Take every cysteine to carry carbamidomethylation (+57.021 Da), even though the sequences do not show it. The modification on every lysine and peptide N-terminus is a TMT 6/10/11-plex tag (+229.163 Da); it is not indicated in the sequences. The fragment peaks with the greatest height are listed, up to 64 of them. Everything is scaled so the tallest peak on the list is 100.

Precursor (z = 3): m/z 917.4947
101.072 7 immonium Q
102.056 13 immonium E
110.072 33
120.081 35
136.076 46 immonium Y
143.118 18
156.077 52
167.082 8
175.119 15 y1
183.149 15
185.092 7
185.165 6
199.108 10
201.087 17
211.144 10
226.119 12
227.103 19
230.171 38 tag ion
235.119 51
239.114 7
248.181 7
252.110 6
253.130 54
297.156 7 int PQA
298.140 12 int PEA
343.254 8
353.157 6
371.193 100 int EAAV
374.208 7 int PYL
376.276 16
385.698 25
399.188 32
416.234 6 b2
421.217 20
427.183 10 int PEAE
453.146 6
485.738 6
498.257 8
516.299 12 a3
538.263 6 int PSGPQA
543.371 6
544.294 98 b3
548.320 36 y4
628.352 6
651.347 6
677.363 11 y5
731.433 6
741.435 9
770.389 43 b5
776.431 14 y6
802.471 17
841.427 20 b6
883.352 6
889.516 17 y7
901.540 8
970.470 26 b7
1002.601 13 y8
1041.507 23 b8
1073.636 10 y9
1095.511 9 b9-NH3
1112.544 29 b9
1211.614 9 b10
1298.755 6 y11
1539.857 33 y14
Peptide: EGQPEAEAAVPSGPQALLVEPYLR, 0.99
PTMs: only the fixed ones; Molecular formula: C120[13C]4H197N30[15N]O39; Error: +4.8 ppm; Bond coverage: 16 of 23; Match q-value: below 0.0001; Species: Mus musculus; Order not shown by the fragments: E1-G2, P4-E5, P11-G13, P14-Q15, P21-L23

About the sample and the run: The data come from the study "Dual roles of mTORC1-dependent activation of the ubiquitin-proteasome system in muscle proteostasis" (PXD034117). The sample is from Mus musculus. The sample: material: skeletal muscle. Peptides were produced with trypsin as the protease. The data come from Q Exactive HF.